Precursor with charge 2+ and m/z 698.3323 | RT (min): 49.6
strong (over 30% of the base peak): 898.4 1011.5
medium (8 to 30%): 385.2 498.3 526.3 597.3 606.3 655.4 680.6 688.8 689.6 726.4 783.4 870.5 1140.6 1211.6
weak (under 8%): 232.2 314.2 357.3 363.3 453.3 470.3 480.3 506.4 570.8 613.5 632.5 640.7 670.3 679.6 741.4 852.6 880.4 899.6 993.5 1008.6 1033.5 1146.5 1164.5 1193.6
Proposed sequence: AIAELN[+0.9840]GAEYMGR (confidence 99%)
Mods: deamidation on N6
Chemical formula: C59H94N16O21S
Calculated mass: 1394.6500 Da
Mass error: +0.0 ppm
Backbone bonds with an ion: 10 of 12
Order not shown by the fragments: A1-I2, G12-R13
Assigned peaks: 898.4: y8; 1011.5: y9; 606.3: y11++; 689.6: precursor-H2O++; 526.3: y4; 655.4: y5; 498.3: b5; 726.4: y6; 1211.6: y11; 385.2: b4; 1140.6: y10; 783.4: y7; 597.3: y11-H2O++; 870.5: b9; 670.3: b7; 363.3: y3; 1164.5: b11; 470.3: a5; 506.4: y9++; 741.4: b8; 232.2: y2; 1033.5: b10; 480.3: b5-H2O; 880.4: y8-H2O; 899.6: y8 iso1; 570.8: y10++; 993.5: y9-H2O; 1146.5: b11-H2O; 613.5: b6; 852.6: b9-H2O; 357.3: a4

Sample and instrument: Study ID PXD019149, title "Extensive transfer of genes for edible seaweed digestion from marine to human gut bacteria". The sample material stems from Bacteroides thetaiotaomicron. Sample details: strain: 3731. Protease: trypsin. Mass spectrometer: LTQ Orbitrap Classic. Fragmentation method: CID. Fragment tolerance: 0.5 m/z.